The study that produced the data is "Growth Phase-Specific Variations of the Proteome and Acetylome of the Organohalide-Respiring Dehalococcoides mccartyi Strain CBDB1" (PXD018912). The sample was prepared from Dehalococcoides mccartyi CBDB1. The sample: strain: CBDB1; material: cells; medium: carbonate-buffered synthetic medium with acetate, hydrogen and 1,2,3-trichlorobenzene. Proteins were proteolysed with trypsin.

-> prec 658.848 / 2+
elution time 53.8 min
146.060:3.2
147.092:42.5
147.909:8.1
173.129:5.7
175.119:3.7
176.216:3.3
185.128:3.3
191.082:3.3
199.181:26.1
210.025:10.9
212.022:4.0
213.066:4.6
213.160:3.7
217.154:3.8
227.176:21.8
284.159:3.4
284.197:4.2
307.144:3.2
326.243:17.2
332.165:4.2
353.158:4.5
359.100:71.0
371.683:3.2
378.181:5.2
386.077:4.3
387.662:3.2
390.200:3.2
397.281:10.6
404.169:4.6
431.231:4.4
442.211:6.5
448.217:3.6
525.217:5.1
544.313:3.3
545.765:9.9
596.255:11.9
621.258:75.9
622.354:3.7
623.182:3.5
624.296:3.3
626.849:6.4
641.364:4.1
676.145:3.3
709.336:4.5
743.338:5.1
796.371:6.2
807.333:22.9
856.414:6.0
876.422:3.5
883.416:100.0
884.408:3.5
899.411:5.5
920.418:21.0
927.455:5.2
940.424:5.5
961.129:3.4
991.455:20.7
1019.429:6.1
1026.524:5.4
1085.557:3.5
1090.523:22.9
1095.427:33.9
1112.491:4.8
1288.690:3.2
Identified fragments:
175.119	y1
199.181	a2
227.176	b2
284.197	internal IVA
326.243	b3
332.165	internal AIM(+15.99)
397.281	b4
404.169	y7++
431.231	internal VAIM(+15.99)
448.217	y4
545.765	y10++
626.849	precursor-CH4SO++
743.338	y7-CH4SO
807.333	y7
856.414	y8-CH4SO
920.418	y8
927.455	y9-CH4SO
991.455	y9
1026.524	y10-CH4SO
1090.523	y10
Top hit: LIVAIM(+15.99)PDSGER
Chance of being right: 0.99
PTMs: oxidation on M6
Share of listed intensity explained: 31%
Bond coverage: 6 of 11
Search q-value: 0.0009
Protein match: Cysteine synthase (cysK, A0A916KMR1)
Position in protein: 300-311
Taxon: Dehalococcoides mccartyi
Precursor neutral mass: 1315.681 Da